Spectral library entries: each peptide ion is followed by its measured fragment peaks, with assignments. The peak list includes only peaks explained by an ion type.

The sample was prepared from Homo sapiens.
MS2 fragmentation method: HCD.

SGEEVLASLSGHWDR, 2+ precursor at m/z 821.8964
145.0610 8 b2
175.1195 12 y1
187.0717 9 int GE
241.0824 7 int EE-H2O
259.0934 15 int EE
274.1036 23 b3
290.1462 6 y2
316.1141 8 int GEE
340.1491 3 int EEV-H2O
358.1612 6 int EEV
375.1519 3 a4
385.1358 15 b4-H2O
403.1469 43 b4
474.2236 11 a5
476.2253 11 y3
484.2040 10 b5-H2O
502.2155 29 b5
587.2997 3 a6
613.2864 3 y4
615.2979 10 b6
620.8253 6 y11++
668.3303 6 b7-H2O
670.3058 26 y5
685.3444 3 y12++
757.3386 38 y6
870.4213 17 y7
957.4539 70 y8
1028.4919 100 y9
1124.5531 3 y10-NH3
1141.5795 76 y10
1240.6383 14 y11
Probability correct: 99%